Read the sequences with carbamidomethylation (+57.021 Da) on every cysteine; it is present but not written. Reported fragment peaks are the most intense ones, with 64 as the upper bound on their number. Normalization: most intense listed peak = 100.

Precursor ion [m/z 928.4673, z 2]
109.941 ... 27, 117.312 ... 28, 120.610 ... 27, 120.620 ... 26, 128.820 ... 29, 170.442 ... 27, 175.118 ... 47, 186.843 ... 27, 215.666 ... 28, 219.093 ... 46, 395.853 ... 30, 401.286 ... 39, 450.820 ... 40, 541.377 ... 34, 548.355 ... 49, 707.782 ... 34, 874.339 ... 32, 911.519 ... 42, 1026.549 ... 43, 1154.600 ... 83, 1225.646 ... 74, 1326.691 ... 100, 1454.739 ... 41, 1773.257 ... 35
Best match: TGDQQTAQDSYIFLLR
Estimated confidence: very strong
PTMs: none; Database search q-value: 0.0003; From protein: Carboxypeptidase (LOC112284564, A0A2K1KCP9); Residues: 175-190; Taxon: Physcomitrium patens; Order not fixed by the main ion series: T1-Q4, S10-I12
Peaks accounted for: 175.118 -> y1, 401.286 -> y3, 548.355 -> y4, 911.519 -> y7, 1026.549 -> y8, 1154.600 -> y9, 1225.646 -> y10, 1326.691 -> y11, 1454.739 -> y12

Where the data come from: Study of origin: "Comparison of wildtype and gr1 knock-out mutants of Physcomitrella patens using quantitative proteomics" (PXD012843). This one is from Physcomitrium patens. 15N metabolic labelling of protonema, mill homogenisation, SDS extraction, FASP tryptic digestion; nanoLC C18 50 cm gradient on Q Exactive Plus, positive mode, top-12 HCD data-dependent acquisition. Sample conditions: material: protonema; treatment: high light; time: 1 h; mixed genotypes: wild type background (plastid roGFP2 sensor line) and gr1 knockout. The protein sample was treated with trypsin for digestion. Fragmentation mode: HCD.